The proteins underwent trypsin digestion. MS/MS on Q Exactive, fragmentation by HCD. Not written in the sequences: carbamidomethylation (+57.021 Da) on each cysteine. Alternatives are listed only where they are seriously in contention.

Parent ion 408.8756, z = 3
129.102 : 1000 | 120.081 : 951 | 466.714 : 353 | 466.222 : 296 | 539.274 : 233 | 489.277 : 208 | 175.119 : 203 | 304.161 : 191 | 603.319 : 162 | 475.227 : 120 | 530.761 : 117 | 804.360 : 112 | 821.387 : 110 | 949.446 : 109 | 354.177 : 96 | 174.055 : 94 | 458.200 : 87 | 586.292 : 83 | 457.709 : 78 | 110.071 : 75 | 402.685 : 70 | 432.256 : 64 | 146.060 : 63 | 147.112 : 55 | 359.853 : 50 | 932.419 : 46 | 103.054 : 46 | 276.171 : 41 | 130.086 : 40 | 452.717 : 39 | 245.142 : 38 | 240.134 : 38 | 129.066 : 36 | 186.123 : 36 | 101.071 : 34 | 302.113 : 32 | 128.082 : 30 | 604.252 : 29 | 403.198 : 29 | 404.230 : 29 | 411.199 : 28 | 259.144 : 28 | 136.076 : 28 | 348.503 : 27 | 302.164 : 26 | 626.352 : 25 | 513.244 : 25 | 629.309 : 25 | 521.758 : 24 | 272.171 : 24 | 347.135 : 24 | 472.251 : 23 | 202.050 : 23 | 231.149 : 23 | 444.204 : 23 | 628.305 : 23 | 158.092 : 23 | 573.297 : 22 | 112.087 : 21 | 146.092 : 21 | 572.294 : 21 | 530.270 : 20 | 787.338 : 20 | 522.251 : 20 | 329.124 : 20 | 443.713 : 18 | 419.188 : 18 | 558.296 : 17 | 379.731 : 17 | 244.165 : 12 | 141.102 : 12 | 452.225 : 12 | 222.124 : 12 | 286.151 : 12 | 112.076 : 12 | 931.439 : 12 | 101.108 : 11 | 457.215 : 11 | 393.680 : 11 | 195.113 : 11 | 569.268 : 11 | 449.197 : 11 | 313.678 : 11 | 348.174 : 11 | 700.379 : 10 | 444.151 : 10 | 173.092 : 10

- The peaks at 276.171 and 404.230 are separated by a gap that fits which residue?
  The distance between the peaks is 128.059, which fits the residue mass of glutamine (Q), 128.059.

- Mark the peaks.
  101.071 [immonium Q] | 101.108 [immonium K] | 112.087 [immonium R-NH3] | 120.081 [immonium F] | 158.092 [y1-NH3] | 175.119 [y1] | 186.123 [GK internal] | 245.142 [y4++] | 259.144 [b2-NH3] | 276.171 [b2] | 286.151 [y2-H2O] | 302.164 [y5++] | 304.161 [y2] | 347.135 [QW[+31.9898] internal] | 359.853 [y8+++] | 402.685 [y6-NH3++] | 403.198 [prec-NH3+++] | 404.230 [b3] | 411.199 [y6++] | 432.256 [y3] | 452.225 [b7-H2O++] | 452.717 [b7-NH3++] | 466.222 [y7-H2O++] | 466.714 [y7-NH3++] | 472.251 [y4-NH3] | 475.227 [y7++] | 489.277 [y4] | 530.270 [y8-H2O++] | 530.761 [y8-NH3++] | 539.274 [y8++] | 586.292 [y5-NH3] | 603.319 [y5] | 804.360 [y6-NH3] | 821.387 [y6] | 931.439 [y7-H2O] | 932.419 [y7-NH3] | 949.446 [y7]

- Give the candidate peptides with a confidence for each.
  1. FKQW[+31.9898]NGKER	90%